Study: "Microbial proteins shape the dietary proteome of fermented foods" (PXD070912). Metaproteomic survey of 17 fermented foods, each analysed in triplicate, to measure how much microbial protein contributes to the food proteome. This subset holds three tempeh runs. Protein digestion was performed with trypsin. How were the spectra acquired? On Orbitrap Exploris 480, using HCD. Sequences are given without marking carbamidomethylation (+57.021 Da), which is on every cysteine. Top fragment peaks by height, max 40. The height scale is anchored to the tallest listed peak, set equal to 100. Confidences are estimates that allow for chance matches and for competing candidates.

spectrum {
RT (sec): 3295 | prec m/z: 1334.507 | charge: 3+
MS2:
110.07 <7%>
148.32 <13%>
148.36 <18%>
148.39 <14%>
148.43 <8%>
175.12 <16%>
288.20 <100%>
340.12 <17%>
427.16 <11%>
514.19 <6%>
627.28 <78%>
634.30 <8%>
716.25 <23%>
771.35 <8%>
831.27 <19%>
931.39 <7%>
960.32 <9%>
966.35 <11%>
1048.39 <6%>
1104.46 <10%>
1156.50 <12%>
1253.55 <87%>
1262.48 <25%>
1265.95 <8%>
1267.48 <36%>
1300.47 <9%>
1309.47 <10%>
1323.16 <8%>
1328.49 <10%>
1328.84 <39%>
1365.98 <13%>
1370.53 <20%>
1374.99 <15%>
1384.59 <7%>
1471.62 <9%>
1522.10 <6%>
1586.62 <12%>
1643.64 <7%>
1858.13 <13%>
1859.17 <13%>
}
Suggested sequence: SDHSSSDDESSKPCCDLCMCTASMPPQCHCADIR
Posterior probability: 0.99
Mods: only the fixed ones
Molecular formula: C152H241N49O62S8
Share of listed intensity explained: 79%
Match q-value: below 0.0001
Neutral mass: 4000.499 Da
Marked peaks: y1 +R (175.12), y2 +I (288.20), y5 +CAD (634.30), y6 +H (771.35), y7 +C (931.39), y9 +PQ (1156.50), y10 +P (1253.55), y10++ (627.28), y11 +M (1384.59), y12 +S (1471.62), y18++ (1104.46), y22++ (1370.53), y27++ (1643.64), b3 +SDH (340.12), b4 +S (427.16), b5 +S (514.19), b7 +SD (716.25), b8 +D (831.27), b9 +E (960.32), b12 +SSK (1262.48), b22++ (1265.95), b23++ +S (1309.47), b24++ +M (1374.99), b23-H2O++ (1300.47), b24-H2O++ (1365.98), prec-H2O+++ (1328.49), prec-NH3+++ (1328.84), imm(H) (110.07)